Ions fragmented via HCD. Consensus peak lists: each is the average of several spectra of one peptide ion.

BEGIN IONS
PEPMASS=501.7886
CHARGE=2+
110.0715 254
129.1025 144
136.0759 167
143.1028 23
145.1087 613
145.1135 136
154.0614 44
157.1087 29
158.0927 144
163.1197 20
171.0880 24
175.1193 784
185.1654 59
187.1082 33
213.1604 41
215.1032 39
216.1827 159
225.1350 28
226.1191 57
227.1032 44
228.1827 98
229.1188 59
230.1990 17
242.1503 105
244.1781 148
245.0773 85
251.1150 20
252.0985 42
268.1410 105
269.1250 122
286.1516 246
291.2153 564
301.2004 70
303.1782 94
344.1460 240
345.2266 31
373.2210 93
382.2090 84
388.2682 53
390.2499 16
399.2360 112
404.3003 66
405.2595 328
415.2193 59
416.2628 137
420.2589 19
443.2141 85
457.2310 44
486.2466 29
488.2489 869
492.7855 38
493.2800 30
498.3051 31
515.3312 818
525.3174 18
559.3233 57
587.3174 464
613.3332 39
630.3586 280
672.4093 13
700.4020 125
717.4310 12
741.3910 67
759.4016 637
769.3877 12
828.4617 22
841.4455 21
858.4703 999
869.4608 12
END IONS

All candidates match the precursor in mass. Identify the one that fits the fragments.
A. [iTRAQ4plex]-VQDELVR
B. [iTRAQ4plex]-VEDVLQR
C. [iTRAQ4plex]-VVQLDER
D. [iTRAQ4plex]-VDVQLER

Select B ([iTRAQ4plex]-VEDVLQR).

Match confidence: 99%
Ion assignments:
  145.1087 whole tag
  157.1087 y1-H2O
  158.0927 y1-NH3
  175.1193 y1
  185.1654 int VL-CO
  187.1082 int DV-CO
  213.1604 int VL
  215.1032 int DV
  216.1827 a1
  242.1503 int LQ
  244.1781 b1
  245.0773 int ED
  286.1516 y2-NH3
  303.1782 y2
  344.1460 int EDV
  345.2266 a2
  373.2210 b2
  399.2360 y3-NH3
  416.2628 y3
  457.2310 int EDVL
  488.2489 b3
  492.7855 precursor-H2O++
  493.2800 precursor-NH3++
  498.3051 y4-NH3
  515.3312 y4
  559.3233 a4
  587.3174 b4
  613.3332 y5-NH3
  630.3586 y5
  672.4093 a5
  700.4020 b5
  741.3910 y6-H2O
  759.4016 y6
  828.4617 b6